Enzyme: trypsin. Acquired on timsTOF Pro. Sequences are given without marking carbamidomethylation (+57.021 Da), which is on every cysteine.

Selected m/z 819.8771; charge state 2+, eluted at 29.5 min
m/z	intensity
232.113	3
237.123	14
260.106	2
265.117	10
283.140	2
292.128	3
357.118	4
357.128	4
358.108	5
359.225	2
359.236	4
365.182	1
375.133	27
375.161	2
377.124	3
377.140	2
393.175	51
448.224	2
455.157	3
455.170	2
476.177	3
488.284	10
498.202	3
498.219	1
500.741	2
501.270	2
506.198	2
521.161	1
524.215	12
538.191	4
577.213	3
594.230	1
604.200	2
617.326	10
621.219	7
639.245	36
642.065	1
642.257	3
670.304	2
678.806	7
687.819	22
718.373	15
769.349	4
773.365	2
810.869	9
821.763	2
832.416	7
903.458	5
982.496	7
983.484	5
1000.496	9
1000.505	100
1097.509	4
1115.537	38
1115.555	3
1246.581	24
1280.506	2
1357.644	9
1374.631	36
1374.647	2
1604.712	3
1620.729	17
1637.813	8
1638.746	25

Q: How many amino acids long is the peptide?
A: Residue count: 14.

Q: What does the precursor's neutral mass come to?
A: 1637.740 Da, which is the difference m/z − 1.00728 multiplied by 2.

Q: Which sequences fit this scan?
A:
#1 TYQMDPANTEEAIR [confident, 99%]

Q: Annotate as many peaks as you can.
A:
ion	m/z
int QM-CO	232.113
a2	237.123
int QM	260.106
b2	265.117
int PAN	283.140
int YQ	292.128
y3	359.236
a3	365.182
int QMD	375.133
b3-H2O	375.161
b3	393.175
y4	488.284
b4-H2O	506.198
b4	524.215
y5	617.326
b5	639.245
y12-H2O²⁺	678.806
y12²⁺	687.819
y6	718.373
y13²⁺	769.349
parent-H2O²⁺	810.869
y7	832.416
y8	903.458
y9-H2O	982.496
y9-NH3	983.484
y9	1000.505
y10-H2O	1097.509
y10	1115.537
y11	1246.581
b11	1280.506
y12	1374.631
parent	1638.746

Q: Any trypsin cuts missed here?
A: No missed cleavages.

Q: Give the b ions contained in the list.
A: b2, b3, b4, b5 and b11.